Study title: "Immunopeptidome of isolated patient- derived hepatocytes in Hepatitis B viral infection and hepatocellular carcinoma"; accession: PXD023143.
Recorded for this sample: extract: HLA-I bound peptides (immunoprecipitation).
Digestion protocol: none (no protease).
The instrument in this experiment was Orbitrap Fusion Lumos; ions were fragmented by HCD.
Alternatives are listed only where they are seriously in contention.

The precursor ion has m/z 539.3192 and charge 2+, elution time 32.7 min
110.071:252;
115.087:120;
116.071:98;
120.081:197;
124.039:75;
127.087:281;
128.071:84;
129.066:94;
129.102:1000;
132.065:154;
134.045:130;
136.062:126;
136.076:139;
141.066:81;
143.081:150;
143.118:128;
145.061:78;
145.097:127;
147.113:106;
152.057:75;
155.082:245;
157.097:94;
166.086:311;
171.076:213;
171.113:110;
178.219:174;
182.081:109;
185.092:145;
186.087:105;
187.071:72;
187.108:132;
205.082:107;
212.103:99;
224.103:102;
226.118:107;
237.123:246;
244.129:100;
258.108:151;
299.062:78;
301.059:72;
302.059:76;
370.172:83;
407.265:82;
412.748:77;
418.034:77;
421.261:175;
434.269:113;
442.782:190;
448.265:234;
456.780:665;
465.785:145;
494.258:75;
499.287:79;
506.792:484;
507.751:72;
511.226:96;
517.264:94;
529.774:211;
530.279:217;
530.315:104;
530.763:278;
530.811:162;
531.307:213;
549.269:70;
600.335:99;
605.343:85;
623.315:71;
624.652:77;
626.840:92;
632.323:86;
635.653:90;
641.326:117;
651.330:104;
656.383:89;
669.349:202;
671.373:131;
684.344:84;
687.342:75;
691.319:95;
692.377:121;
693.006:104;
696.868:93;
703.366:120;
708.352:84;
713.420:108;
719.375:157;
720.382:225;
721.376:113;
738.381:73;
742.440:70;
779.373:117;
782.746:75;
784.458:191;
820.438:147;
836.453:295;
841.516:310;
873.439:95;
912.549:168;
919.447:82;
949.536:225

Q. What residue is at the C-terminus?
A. F = phenylalanine.

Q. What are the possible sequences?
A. KLKDKEVAF, 0.99

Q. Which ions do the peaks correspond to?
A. 120.081 imm. F | 166.086 y1 | 237.123 y2 | 412.748 b7-NH3^2 | 421.261 b7^2 | 448.265 b8-NH3^2 | 456.780 b8^2 | 530.315 p-H2O^2 | 530.811 p-NH3^2 | 531.307 p-NH3^2+i | 708.352 y6 | 742.440 b6 | 836.453 y7 | 841.516 b7 | 912.549 b8 | 949.536 y8